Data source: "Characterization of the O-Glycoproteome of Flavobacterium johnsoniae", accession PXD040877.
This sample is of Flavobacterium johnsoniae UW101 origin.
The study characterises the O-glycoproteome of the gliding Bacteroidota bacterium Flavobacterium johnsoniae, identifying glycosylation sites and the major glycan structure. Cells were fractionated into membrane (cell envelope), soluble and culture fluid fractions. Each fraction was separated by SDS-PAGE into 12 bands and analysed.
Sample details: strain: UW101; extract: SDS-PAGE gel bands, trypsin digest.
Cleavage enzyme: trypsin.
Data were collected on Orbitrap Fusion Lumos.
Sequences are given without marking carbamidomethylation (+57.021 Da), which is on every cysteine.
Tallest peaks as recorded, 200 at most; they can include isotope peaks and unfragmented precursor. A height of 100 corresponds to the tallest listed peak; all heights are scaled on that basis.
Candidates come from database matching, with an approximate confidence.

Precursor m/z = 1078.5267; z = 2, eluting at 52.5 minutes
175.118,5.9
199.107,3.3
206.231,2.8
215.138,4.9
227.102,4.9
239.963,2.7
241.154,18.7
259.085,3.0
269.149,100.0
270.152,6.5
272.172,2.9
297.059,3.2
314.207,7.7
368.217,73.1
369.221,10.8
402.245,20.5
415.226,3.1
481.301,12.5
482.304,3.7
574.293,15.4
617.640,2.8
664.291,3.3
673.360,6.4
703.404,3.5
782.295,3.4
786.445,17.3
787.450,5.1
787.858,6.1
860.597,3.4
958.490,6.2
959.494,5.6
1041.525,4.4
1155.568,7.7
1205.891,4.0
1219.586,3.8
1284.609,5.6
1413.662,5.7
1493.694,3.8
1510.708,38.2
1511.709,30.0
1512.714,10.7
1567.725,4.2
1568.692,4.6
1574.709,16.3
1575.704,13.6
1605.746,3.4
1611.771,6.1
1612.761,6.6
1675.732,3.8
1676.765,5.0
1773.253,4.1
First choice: (+26)-IEVITPEENM(ox)GDIVGDLNR
Probability: 90%
Calculated mass: 2155.0467 Da
Protein: Elongation factor G (fusA, A5FMY3)
Protein positions: 631-649
Neutral mass: 2155.039 Da
Peak annotations: y1 (175.118), y3 (402.245), y5 (574.293), y6 (673.360), y7 (786.445), y9 (958.490), y14 (1574.709), y14^2+ (787.858), b2 (269.149), b3 (368.217), b4 (481.301), y10-CH4SO (1041.525), y11-CH4SO (1155.568), y12-CH4SO (1284.609), y13-CH4SO (1413.662), y14-CH4SO (1510.708), a2 (241.154), internal TP (199.107), internal IT (215.138), internal PE (227.102), internal VIT (314.207), b2 M+1 (270.152), b3 M+1 (369.221), b4 M+1 (482.304), y7 M+1 (787.450), y9 M+1 (959.494), y14-CH4SO M+1 (1511.709), y14-CH4SO M+2 (1512.714), y14 M+1 (1575.704)